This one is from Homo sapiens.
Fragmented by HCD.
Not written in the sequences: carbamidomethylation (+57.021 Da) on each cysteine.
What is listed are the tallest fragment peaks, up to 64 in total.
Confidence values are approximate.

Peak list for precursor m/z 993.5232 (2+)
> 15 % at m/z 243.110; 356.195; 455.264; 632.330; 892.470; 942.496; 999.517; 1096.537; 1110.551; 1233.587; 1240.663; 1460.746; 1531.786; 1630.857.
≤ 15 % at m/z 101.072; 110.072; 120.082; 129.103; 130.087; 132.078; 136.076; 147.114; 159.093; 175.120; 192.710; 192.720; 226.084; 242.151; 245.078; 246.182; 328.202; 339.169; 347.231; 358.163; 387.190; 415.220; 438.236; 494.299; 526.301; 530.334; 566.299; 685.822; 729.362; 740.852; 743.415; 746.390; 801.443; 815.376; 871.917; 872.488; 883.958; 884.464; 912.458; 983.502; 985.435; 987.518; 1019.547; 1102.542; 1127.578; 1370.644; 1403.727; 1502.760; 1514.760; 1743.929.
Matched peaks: b2+ = 243.11, b3+ = 356.20, y9+ = 999.52, y14+ = 1531.79, y13+ = 1460.75, y11+ = 1240.66, b4+ = 455.26, y8+ = 942.50, y10-NH3+ = 1110.55, y15+ = 1630.86, y5+ = 632.33, b2-NH3+ = 226.08, y1+ = 147.11, y10+ = 1127.58, y12+ = 1403.73, y1-H2O+ = 129.10, b3-NH3+ = 339.17, imm. Y = 136.08, y1-NH3+ = 130.09, b7+ = 746.39, imm. Q = 101.07, y14-NH3+ = 1514.76, b5+ = 526.30, b7-NH3+ = 729.36, y3-H2O+ = 387.19, a3+ = 328.20, b6-NH3+ = 566.30, int(QL) = 242.15, b4-NH3+ = 438.24, y16+ = 1743.93
Putative IDs:
1) NQLVAGYLQGPNVNLEEK (99%)
Mods: none; Calculated mass: 1985.0218 Da; Explained intensity: 60%; Bond coverage: 11 of 17; Observed mass: 1985.032 Da